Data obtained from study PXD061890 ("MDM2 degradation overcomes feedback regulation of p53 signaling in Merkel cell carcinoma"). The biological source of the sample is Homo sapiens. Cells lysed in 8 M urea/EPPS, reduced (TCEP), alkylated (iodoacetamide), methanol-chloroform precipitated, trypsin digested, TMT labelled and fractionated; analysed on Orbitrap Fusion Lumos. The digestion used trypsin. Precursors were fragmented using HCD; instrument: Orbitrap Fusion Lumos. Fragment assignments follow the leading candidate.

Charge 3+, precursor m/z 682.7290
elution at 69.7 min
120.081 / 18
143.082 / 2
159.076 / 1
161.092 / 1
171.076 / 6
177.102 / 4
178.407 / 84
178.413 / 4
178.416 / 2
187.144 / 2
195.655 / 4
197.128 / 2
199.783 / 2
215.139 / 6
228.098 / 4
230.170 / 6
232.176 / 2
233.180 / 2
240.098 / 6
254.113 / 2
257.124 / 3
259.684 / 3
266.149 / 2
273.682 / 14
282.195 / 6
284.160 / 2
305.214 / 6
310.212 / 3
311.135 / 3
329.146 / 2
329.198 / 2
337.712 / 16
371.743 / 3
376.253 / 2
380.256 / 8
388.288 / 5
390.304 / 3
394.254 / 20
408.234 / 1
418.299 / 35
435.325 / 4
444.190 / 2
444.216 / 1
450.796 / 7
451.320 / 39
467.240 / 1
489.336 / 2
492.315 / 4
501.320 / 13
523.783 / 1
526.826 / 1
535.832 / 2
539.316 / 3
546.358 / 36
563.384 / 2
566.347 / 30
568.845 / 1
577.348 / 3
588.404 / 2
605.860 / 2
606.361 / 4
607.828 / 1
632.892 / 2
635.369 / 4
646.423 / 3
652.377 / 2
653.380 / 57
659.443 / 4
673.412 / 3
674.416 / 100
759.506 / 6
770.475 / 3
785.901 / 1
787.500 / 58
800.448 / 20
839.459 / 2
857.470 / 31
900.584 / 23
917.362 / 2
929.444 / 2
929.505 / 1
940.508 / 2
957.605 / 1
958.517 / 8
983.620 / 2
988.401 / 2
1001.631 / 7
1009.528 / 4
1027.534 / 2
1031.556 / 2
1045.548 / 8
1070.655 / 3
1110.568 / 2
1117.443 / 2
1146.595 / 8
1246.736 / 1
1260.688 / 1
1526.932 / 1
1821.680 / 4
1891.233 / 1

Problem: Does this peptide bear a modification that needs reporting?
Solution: Yes, a TMTpro tag on the N-terminus and a TMTpro tag on K13.

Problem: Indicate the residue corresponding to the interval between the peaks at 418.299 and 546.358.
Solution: Gap 128.059: glutamine (Q), residue mass 128.059.

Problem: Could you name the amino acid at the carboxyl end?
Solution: K (lysine).

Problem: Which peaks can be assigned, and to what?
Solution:
m/z 120.08: imm(F)
m/z 159.08: int. TG
m/z 187.14: int. LT-CO
m/z 197.13: int. LT-H2O
m/z 215.14: int. LT
m/z 257.12: int. QQ
m/z 305.21: tag ion
m/z 390.30: a1
m/z 418.30: b1
m/z 451.32: y1
m/z 546.36: b2
m/z 566.35: y2
m/z 635.37: y3-H2O
m/z 646.42: a3
m/z 653.38: y3
m/z 674.42: b3
m/z 759.51: a4
m/z 770.48: b4-NH3
m/z 787.50: b4
m/z 800.45: y4
m/z 839.46: y5-H2O
m/z 857.47: y5
m/z 900.58: b5
m/z 940.51: y6-H2O
m/z 958.52: y6
m/z 983.62: b6-H2O
m/z 1001.63: b6
m/z 1027.53: y7-H2O
m/z 1045.55: y7
m/z 1070.66: b7-H2O
m/z 1146.60: y8
m/z 1246.74: b9

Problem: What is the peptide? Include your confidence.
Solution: (+304.21)-IQQILTSTGFSDK(+304.21)
Assignment confidence: 99%